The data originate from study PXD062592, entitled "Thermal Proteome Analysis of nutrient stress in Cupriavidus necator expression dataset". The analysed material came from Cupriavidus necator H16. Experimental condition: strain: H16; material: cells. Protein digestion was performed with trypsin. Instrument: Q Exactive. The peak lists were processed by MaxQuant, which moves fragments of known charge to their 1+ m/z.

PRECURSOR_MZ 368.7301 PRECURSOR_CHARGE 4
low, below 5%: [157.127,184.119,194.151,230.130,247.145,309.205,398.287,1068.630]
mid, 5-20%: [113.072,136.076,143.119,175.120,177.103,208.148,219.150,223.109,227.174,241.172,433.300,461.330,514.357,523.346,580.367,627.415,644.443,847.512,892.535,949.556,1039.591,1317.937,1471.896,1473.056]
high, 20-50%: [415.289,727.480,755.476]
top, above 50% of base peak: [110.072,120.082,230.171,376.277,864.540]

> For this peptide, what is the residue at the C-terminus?
That is lysine (K).

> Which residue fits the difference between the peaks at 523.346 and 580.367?
The gap amounts to 57.021; the matching residue is glycine (G) at residue mass 57.021.

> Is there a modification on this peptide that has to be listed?
Yes, this peptide has a TMT 6/10/11-plex tag on the N-terminus and a TMT 6/10/11-plex tag on K8.

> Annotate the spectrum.
y1 = 376.277; y2 = 523.346; y3 = 580.367; b3 = 627.415; b4 = 755.476; b5 = 892.535; b6 = 949.556; a4 = 727.480; a5 = 864.540; precursor = 1471.896; imm. H = 110.072; imm. F = 120.082; cleaved tag = 230.171

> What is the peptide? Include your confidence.
[+229.1629]-RLQQHGFK[+229.1629] [probable, 90%]

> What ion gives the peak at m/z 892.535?
What appears at m/z 892.535 is b5, namely the first 5 residues (RLQQH), charge 1+.

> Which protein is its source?
Ribose-5-phosphate isomerase A (rpiA, Q0K980), residues 63 to 70.